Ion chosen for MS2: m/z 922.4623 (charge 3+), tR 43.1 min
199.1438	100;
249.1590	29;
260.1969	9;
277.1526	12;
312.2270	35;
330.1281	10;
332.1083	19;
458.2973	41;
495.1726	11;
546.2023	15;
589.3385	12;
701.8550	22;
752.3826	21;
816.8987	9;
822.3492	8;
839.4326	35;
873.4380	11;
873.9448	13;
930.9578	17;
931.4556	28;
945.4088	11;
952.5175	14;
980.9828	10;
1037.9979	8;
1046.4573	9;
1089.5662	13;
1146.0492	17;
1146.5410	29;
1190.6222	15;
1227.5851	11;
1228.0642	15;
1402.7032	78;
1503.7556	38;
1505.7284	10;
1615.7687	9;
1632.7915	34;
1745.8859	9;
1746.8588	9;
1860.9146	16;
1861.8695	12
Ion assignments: 260.1969 -> y2 +IK | 458.2973 -> y4 +PT | 589.3385 -> y5 +M | 839.4326 -> y7 +SY | 952.5175 -> y8 +I | 1089.5662 -> y9 +H | 1190.6222 -> y10 +T | 1402.7032 -> y12 +PD | 701.8550 -> y12 2+ | 1503.7556 -> y13 +T | 752.3826 -> y13 2+ | 1632.7915 -> y14 +E | 816.8987 -> y14 2+ | 1745.8859 -> y15 +I | 873.4380 -> y15 2+ | 1860.9146 -> y16 +D | 930.9578 -> y16 2+ | 1037.9979 -> y18 2+ +DV | 1146.0492 -> y20 2+ +SE | 1227.5851 -> y21 2+ +Y | 199.1438 -> b2 +VV | 312.2270 -> b3 +L | 1615.7687 -> y14-NH3 | 249.1590 -> LY-CO internal | 277.1526 -> LY internal | 330.1281 -> DVD internal | 332.1083 -> SED internal | 495.1726 -> YSED internal | 873.9448 -> y15 2+ iso1 | 931.4556 -> y16 2+ iso1 | 1146.5410 -> y20 2+ iso1
Possible sequences:
1. VVLYSEDVDIETPDTHISYMPTIK (0.99)
Modified residues: none; Theoretical neutral mass: 2764.3517 Da; Backbone bonds with an ion: 16 of 23; Neutral mass: 2764.365 Da

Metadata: The proteins had been digested by trypsin. Measured on Orbitrap Fusion (HCD).